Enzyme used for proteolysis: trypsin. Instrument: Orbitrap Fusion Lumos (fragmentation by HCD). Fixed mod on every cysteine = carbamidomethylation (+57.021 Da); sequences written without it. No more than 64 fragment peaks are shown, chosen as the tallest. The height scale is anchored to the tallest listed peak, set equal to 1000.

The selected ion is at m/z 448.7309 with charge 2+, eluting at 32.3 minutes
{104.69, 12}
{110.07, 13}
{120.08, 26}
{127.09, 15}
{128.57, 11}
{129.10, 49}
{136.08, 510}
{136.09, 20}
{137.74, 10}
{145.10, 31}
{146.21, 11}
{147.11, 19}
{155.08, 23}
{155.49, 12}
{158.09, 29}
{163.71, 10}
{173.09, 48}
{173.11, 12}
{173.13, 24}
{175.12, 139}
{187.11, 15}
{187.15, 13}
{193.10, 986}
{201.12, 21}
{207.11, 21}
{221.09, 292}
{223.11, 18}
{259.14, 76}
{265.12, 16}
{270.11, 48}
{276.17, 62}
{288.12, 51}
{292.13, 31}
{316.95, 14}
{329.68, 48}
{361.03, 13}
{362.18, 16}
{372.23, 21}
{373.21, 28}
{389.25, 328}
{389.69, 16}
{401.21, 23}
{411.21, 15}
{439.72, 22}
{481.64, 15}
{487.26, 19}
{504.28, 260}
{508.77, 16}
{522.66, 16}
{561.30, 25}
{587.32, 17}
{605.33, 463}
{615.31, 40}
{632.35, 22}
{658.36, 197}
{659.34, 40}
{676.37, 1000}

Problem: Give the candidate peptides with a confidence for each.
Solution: GYATDITR, very strong

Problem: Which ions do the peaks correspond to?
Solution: {"y6": 676.37, "a2": 193.10, "immonium Y": 136.08, "y5": 605.33, "y3": 389.25, "b2": 221.09, "y4": 504.28, "y6-H2O": 658.36, "y1": 175.12, "y2-NH3": 259.14, "y2": 276.17, "int(ATD)": 288.12, "int(ATD-H2O)": 270.11, "int(AT)": 173.09, "y6-H2O++": 329.68, "y6-NH3": 659.34, "int(AT-CO)": 145.10, "b3": 292.13, "y1-NH3": 158.09, "int(AT-H2O)": 155.08, "int(ATDI)": 401.21, "prec-H2O++": 439.72, "y3-NH3": 372.23, "y4-NH3": 487.26, "y5-H2O": 587.32, "y7-H2O++": 411.21}

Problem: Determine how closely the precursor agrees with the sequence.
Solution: Theoretical m/z = 448.7272, thus error = +8.1 ppm.

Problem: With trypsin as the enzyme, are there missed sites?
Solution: Missed sites: 0.

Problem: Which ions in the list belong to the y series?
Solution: y1, y2, y3, y4, y5 and y6.

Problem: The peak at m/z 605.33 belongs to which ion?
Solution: The peak at m/z 605.33 is the ion y5, which here means the last 5 residues (TDITR), charge 1+.